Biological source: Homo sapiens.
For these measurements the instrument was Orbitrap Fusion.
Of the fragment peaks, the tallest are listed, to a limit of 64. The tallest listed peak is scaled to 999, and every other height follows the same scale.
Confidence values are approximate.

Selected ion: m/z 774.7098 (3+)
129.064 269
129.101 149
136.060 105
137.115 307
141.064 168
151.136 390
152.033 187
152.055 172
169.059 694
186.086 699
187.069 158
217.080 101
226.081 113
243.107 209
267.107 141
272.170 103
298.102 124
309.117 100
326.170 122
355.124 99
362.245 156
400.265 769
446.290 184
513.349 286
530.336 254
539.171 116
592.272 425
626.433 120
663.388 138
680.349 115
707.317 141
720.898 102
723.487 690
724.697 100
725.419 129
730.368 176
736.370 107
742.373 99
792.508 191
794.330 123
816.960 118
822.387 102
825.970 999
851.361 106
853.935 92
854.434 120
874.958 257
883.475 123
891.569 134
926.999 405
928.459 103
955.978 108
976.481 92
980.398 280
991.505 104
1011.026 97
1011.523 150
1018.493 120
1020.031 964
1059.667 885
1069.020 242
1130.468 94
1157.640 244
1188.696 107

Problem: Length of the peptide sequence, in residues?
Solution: Its length is 21 residues.

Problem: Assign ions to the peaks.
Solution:
129.101  y1-H2O+
169.059  b2-NH3+
186.086  b2+
187.069  internal GE
217.080  internal ES
226.081  b3-NH3+
243.107  b3+
267.107  internal HE
326.170  internal DPL
355.124  b4-NH3+
362.245  y6++
400.265  y3+
446.290  y8-H3PO4++
513.349  y4+
530.336  y10-H3PO4++
592.272  internal PLDHE
626.433  y5+
663.388  y12-H3PO4++
720.898  y13-H3PO4++
723.487  y6+
792.508  y7-H3PO4+
825.970  y15-H3PO4++
874.958  y15++
883.475  y16-H3PO4++
891.569  y8-H3PO4+
926.999  y17-H3PO4++
991.505  y18-H3PO4++
1020.031  y19-H3PO4++
1059.667  y10-H3PO4+
1069.020  y19++
1157.640  y10+
1188.696  y11-H3PO4+

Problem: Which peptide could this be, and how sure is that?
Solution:
  GQGESDPLDHEPAVS(ph)PLLPRK (almost certain)

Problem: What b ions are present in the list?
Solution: b2 and b3.

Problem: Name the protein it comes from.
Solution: Tyrosine-protein kinase ABL1 (ABL1, P00519), residues 555 to 575.

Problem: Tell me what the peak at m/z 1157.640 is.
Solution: The identity of the m/z 1157.640 peak is y10+: the last 10 residues (PAVSPLLPRK), charge 1+.

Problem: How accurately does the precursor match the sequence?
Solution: Referenced to the computed m/z of 774.7090, the error is +1.0 ppm.